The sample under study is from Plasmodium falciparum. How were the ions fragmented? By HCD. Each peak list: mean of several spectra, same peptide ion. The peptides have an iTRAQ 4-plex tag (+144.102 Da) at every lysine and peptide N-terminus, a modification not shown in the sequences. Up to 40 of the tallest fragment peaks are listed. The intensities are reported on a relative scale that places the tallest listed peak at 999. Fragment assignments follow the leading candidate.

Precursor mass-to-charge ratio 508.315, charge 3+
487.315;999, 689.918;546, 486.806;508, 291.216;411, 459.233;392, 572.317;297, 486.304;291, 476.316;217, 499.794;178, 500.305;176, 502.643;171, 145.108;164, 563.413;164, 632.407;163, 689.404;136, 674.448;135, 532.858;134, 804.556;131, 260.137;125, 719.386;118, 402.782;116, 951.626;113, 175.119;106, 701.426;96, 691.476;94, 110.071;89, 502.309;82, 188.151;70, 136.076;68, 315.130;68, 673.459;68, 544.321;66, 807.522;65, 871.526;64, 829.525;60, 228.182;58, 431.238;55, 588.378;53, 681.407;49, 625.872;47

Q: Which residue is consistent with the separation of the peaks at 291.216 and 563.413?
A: That is a gap of 272.197, so it matches lysine (K) with an iTRAQ 4-plex tag (residue mass 272.197).

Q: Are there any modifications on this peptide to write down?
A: No, nothing to report.

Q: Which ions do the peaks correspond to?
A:
291.216,y1
459.233,b3
572.317,b4
476.316,y5(2+)
502.643,p-17(3+)
145.108,tag ion
563.413,y2
632.407,y8(2+)
674.448,y3-17
532.858,y6(2+)
804.556,y4
260.137,b1
719.386,b5
402.782,y4(2+)
951.626,y5
691.476,y3
502.309,p-18(3+)
673.459,y3-18
544.321,a4
431.238,a3
588.378,y7-17(2+)

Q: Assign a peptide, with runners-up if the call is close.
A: DAQIFIQKK, 99%